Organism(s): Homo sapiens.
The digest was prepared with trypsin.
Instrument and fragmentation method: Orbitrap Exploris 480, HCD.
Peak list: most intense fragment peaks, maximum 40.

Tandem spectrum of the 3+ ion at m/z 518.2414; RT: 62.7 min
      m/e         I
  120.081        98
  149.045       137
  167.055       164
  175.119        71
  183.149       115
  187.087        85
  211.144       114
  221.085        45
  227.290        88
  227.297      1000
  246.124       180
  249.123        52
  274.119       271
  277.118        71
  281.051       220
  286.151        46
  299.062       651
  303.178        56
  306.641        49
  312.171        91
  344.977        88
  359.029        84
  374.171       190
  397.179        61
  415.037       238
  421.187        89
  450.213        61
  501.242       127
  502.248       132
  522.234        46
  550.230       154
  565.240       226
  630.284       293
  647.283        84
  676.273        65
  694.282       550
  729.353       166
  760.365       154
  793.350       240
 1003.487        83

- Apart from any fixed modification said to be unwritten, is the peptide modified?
  Yes. The peptide carries the following: oxidation on M10.

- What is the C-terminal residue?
  Arginine (R)

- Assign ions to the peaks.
  y5 = 694.28; y5-CH4SO = 630.28; b2 = 274.12; y6 = 793.35; y4 = 565.24; int(FEP) = 374.17; a2 = 246.12; y6-CH4SO = 729.35; b4 = 550.23; b6 = 760.37; y8(2+) = 502.25; y4-CH4SO = 501.24; imm F = 120.08; b3 = 421.19; b5 = 647.28; y8 = 1003.49; y1 = 175.12; y5-H2O = 676.27; y6(2+) = 397.18; y3 = 450.21; y2 = 303.18; a4 = 522.23; y2-NH3 = 286.15

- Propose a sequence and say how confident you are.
  SWFEPLVEDM(ox)QR
P(correct): 99%

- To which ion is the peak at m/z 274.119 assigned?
  You are looking at b2 at m/z 274.119, which corresponds to the first 2 residues (SW), charge 1+.

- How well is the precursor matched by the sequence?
  Against the calculated m/z of 518.2415, the error is -0.3 ppm.